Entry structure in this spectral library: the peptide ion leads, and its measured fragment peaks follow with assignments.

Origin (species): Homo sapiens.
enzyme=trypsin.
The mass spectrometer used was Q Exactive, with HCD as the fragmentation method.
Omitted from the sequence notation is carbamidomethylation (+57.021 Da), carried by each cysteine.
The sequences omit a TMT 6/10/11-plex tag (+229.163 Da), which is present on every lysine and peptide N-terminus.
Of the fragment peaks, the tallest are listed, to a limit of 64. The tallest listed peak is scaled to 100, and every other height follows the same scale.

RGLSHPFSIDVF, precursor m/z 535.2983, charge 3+
120.081 100 imm(F)
158.092 11
166.086 58 y1
173.128 7
175.119 10
181.108 9
186.087 10
187.107 16
192.076 7
201.123 7
209.103 20
216.098 21
217.133 32
230.170 65 whole tag
245.128 16
248.180 86
257.170 30
265.154 8 y2
287.134 7
292.689 12
299.062 15
301.243 11
314.149 19 int PFS-H2O
322.208 8 b4 2+
329.238 22
332.160 19 int PFS
332.869 36
365.208 13
365.541 15
376.275 58
376.739 62
381.732 11 b5-H2O 2+
390.737 90 b5 2+
400.275 14
439.263 30 b6 2+
498.800 44
512.798 44 b7 2+
513.334 42
515.302 84
531.262 7
539.345 7 b3-NH3
542.315 11
547.308 78 b8-H2O 2+
554.349 15
556.314 18 b8 2+
556.367 7
560.271 19 int PFSID
584.372 33
586.339 37
599.359 7
626.384 10 b4-NH3
634.375 7
643.409 12 b4
653.418 17
670.369 60 b10 2+
699.422 8
721.413 8
724.454 12
735.448 9
752.471 35 a5
763.440 18 b5-NH3
780.466 60 b5
838.498 9
909.534 8
Confidence in the match: near certain

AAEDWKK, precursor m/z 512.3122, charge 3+
120.081 4
136.076 9
155.126 8
158.045 6
158.092 4
159.092 4 imm(W)
173.150 10
175.119 12
176.160 4
186.153 11
188.160 6
201.124 5
215.066 11
230.170 100 whole tag
248.181 52
273.212 13 a1
284.087 12
301.207 14 b1
302.099 4
312.083 12
330.093 17
344.250 4 a2
365.238 5
372.245 8 b2
376.276 47 y1
433.298 4
459.809 3
460.310 38 y3 2+
463.307 6
473.293 3 a3
473.329 5
477.323 26
501.287 9 b3
518.323 4
526.302 3
528.334 14
544.337 4
546.345 5
564.356 51
579.414 6
580.329 4 b6 2+
589.333 9
613.845 3
616.314 46 b4
617.863 9 y6 2+
653.382 9
677.440 5
680.390 4
681.390 4
681.896 9
688.901 18
690.904 75
761.488 5
764.492 4
765.496 24
802.396 4 b5
880.521 5
1005.532 6
1080.602 5
1151.640 5
1208.656 11
1218.667 11
1225.684 3
1226.683 36
Confidence in the match: near certain

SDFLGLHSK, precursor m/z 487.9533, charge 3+
120.081 10 imm(F)
133.043 1
136.076 2
173.150 3
175.119 9
176.159 2
186.153 2
214.083 1
223.155 2 y2-H2O 2+
225.098 6 int HS
230.170 36 whole tag
234.123 2
239.114 1
246.165 1
248.180 9
251.150 4 int LH
253.093 2
287.191 2
290.161 2
291.180 2
291.682 15 y3-H2O 2+
300.687 23 y3 2+
313.244 1
315.259 2
317.202 5 b1
318.123 4
318.180 1 int FLG
334.228 1
334.668 5
359.214 2
360.245 2
376.276 32 y1
386.260 1
392.181 1
432.229 56 b2
434.259 2
445.251 1
445.297 5 y2-H2O
448.233 6
456.337 1
462.306 5
463.308 100 y2
473.292 9
473.324 2
543.370 4
545.375 2
549.285 30
551.303 11 a3
579.297 47 b3
582.356 5 y3-H2O
600.367 22 y3
662.373 2
664.387 6 a4
686.339 5
692.381 20 b4
705.418 2
748.400 5
749.403 83 b5
770.471 6 y5
777.397 12
834.492 17 a6
846.482 2
862.488 16 b6
1142.652 1
Confidence in the match: near certain